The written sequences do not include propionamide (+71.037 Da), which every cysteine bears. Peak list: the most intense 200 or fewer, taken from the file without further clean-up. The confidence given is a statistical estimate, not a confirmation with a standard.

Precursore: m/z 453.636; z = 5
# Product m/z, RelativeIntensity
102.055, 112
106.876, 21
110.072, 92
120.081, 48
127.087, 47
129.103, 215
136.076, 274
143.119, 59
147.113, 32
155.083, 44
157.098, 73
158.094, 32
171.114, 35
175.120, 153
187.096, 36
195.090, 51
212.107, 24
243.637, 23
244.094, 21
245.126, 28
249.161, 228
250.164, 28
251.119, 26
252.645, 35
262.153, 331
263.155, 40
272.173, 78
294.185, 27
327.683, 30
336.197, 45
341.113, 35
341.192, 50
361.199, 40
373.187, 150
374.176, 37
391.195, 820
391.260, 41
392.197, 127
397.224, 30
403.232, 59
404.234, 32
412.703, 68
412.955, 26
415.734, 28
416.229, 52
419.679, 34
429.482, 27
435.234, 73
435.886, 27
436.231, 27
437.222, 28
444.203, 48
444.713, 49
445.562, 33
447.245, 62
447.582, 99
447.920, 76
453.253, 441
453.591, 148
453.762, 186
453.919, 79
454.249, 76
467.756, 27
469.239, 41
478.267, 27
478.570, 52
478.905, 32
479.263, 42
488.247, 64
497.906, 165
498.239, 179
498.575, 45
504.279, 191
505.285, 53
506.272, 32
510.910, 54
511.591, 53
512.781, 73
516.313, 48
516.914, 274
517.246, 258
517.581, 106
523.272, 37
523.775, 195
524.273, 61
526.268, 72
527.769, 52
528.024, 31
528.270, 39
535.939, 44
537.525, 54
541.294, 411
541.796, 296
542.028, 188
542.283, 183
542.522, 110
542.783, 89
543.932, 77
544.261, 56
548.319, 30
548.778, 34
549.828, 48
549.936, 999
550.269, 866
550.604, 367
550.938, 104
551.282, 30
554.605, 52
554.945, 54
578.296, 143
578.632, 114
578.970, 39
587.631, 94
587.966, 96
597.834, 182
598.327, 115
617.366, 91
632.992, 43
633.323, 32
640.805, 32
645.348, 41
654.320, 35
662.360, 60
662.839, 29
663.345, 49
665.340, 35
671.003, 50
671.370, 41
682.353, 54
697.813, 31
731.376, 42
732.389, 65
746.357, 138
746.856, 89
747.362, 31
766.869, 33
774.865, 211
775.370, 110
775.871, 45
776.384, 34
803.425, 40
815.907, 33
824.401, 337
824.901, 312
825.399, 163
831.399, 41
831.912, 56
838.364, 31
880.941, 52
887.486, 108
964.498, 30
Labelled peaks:
175.120  y1
262.153  y2
391.195  y3
504.279  y4
252.645  y4^2+
617.366  y5
732.389  y6
803.425  y7
654.320  y11^2+
632.992  y16^3+
671.003  y17^3+
157.098  b2
682.353  b7
479.263  b9^2+
598.327  b11^2+
662.839  b12^2+
731.376  b13^2+
511.591  b14^3+
824.401  b15^2+
549.936  b15^3+
880.941  b16^2+
587.631  b16^3+
158.094  y1-NH3
245.126  y2-NH3
373.187  y3-H2O
187.096  y3-H2O^2+
243.637  y4-H2O^2+
526.268  y9-H2O^2+
129.103  a2
127.087  GP-CO internal
155.083  GP internal
397.224  GPNK internal
102.055  immonium E
110.072  immonium H
120.081  immonium F
263.155  y2 M+1
392.197  y3 M+1
505.285  y4 M+1
550.269  b15^3+ M+1
550.604  b15^3+ M+2
550.938  b15^3+ M+3
587.966  b16^3+ M+1
633.323  y16^3+ M+1
824.901  b15^2+ M+1
825.399  b15^2+ M+2
Peptide call: VGPNKGEKFTHEHADLLESR, 0.99
Mods: none
Matched intensity: 45%
Cleavages seen: 14 of 19
Protein match: Succinate dehydrogenase / fumarate reductase flavoprotein subunit (SAMN02745219_03089, A0A1M6L904)
Residues: 54-73
Observed mass: 2263.144 Da
Order taken from the database: V1-G2, K5-E7, K8-F9, T10-H11
Likely co-fragmented peptide: GGENIYPR/2 at m/z 453.23, with b3 244.094, y2 272.173, y3 435.234, y4 548.319, y5 662.360

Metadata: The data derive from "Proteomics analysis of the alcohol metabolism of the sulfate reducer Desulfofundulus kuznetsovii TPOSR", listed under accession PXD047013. The sample is from Desulfofundulus sp. TPOSR. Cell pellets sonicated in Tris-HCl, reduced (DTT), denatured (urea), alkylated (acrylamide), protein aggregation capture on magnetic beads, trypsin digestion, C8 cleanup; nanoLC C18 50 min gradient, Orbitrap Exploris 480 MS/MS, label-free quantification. Experimental condition: strain: TPOSR (DSM 110707); genome: GCF_011393055.1; material: cells; treatment: lactate (20 mM) as electron donor; time: mid-exponential phase. Digested with trypsin. Fragmentation was carried out by HCD, with Orbitrap Exploris 480 as the instrument.